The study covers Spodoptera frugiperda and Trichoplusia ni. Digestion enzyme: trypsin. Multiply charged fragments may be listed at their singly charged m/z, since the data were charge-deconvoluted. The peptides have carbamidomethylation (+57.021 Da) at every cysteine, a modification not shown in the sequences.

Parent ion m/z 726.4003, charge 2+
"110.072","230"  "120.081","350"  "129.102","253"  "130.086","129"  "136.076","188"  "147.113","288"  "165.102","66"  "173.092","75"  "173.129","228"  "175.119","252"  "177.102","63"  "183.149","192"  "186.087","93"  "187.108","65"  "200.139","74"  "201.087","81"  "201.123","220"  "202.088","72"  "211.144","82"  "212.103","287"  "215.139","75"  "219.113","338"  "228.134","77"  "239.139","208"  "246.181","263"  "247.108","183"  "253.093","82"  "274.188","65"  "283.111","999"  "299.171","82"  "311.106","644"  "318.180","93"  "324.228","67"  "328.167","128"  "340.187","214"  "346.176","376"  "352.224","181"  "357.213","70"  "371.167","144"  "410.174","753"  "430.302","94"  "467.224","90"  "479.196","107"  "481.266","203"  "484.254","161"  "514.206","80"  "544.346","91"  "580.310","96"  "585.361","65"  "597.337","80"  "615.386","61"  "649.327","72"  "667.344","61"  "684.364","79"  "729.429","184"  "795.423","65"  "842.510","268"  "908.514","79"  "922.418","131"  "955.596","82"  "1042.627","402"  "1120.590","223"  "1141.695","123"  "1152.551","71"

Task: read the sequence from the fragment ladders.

Precursor m/z = 726.4003, charge = 2+, neutral mass = 1450.786 Da.

The y ions, taken from the C-terminus, build up from water plus a proton (19.018):
y1 147.113: +128.095 = K
y2 246.181: +99.068 = V
y4 430.302: +184.121 = a gap that fits A + L/I (order open)
y5 544.346: +114.044 = N
y6 615.386: +71.040 = A
y7 729.429: +114.043 = N
y8 842.510: +113.081 = L/I
y9 955.596: +113.086 = L/I
y10 1042.627: +87.031 = S
y11 1141.695: +99.068 = V
From the final y ion to the full peptide (MH+): 310.10 = a gap that fits M(+15.99) + Y (order open)

Take a proton (1.007) as the start and read the b series from the N-terminus:
b2 311.106: +310.099 = a gap that fits M(+15.99) + Y (order open)
b3 410.174: +99.068 = V

Result: [310.099 Da]VSLLNAN[184.121 Da]VK, incomplete where a mass is shown. Each L may be isoleucine.

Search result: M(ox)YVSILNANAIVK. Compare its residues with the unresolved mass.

M(ox)Y weighs 310.099, for the gap of 310.099.
AI weighs 184.121, for the gap of 184.121.
Total: 1450.785 Da calculated, 1450.786 Da from the precursor.

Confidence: 99%
Assigned peaks:
- y1-H2O, 129.102
- y1-NH3, 130.086
- imm(Y), 136.076
- y1, 147.113
- int SI-CO, 173.129
- int NA, 186.087
- int VS, 187.108
- int LN-CO, 200.139
- int SI, 201.123
- int LN, 228.134
- y2, 246.181
- b2-CH4SO, 247.108
- a2, 283.111
- int LNA, 299.171
- b2, 311.106
- b3-CH4SO, 346.176
- int NANA, 371.167
- b3, 410.174
- y4, 430.302
- b4-H2O, 479.196
- y5, 544.346
- y6, 615.386
- y7, 729.429
- y8, 842.510
- y9, 955.596
- y10, 1042.627
- y11, 1141.695